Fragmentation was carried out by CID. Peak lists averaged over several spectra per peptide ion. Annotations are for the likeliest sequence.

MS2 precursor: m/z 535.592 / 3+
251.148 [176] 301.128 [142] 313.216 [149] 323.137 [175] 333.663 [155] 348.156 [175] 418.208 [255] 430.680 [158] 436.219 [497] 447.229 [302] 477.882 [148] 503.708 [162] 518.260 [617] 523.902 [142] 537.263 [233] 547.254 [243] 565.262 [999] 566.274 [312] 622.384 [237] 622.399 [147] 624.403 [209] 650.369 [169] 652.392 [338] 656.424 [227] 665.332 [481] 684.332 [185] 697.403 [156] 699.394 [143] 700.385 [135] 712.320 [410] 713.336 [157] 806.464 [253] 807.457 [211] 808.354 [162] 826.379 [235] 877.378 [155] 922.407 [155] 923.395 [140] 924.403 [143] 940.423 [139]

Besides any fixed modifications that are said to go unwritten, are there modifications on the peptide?
No modification to report.

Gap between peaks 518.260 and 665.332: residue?
The gap amounts to 147.072; the matching residue is phenylalanine (F) at residue mass 147.068.

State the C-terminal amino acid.
Lysine, symbol K.

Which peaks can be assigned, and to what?
y3 447.229 | y4 518.260 | y5 665.332 | b4 323.137 | b5 436.219 | b6 565.262 | b7 712.320 | b8 826.379 | b9 940.423 | b5-H2O 418.208 | b6-H2O 547.254 | b8-H2O 808.354 | b9-H2O 922.407 | b9-NH3 923.395 | a6 537.263 | a7 684.332 | int(WN) 301.128 | b6 M+1 566.274 | b7 M+1 713.336 | b9-NH3 M+1 924.403

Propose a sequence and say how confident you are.
1. HGAGLEFNNFAWNK, 99%